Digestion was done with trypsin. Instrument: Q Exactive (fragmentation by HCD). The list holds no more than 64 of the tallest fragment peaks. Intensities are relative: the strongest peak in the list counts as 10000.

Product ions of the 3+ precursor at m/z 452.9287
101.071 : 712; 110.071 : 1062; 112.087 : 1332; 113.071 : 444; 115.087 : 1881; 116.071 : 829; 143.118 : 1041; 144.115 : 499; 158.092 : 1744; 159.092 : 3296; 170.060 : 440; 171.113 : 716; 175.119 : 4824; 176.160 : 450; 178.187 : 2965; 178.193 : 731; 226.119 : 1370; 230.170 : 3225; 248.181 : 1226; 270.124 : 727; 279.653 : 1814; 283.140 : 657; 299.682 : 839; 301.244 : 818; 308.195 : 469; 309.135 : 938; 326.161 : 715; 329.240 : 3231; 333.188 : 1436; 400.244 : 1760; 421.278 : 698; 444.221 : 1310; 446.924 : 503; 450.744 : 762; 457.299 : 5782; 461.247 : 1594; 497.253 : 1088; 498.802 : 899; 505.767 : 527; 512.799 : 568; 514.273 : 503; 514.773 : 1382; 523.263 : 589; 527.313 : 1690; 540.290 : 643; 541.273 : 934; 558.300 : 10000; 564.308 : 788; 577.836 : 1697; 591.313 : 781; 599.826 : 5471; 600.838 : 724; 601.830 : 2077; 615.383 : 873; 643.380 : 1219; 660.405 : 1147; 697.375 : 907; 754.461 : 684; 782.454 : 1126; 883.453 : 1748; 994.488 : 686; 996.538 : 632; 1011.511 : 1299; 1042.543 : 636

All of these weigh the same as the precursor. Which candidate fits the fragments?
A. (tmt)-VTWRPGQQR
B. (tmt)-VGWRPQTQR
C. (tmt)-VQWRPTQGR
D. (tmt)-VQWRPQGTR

The answer is D. Matched b and y ions stand at 3 for A, 3 for B, 10 for C and 12 for D.

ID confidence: confident
Fragment ions:
* 101.071 = Q immonium
* 112.087 = R-NH3 immonium
* 158.092 = y1-NH3
* 159.092 = W immonium
* 175.119 = y1
* 226.119 = internal PQ
* 230.170 = cleaved tag
* 279.653 = y5^2
* 283.140 = internal PQG
* 301.244 = a1
* 329.240 = b1
* 333.188 = y3
* 400.244 = b4^2
* 444.221 = y4-NH3
* 446.924 = prec-H2O^3
* 450.744 = y7^2
* 457.299 = b2
* 461.247 = y4
* 505.767 = y8-H2O^2
* 512.799 = b6^2
* 514.773 = y8^2
* 540.290 = y5-H2O
* 541.273 = y5-NH3
* 558.300 = y5
* 615.383 = a3
* 643.380 = b3
* 697.375 = y6-NH3
* 782.454 = b4-NH3
* 883.453 = y7-NH3
* 1011.511 = y8-NH3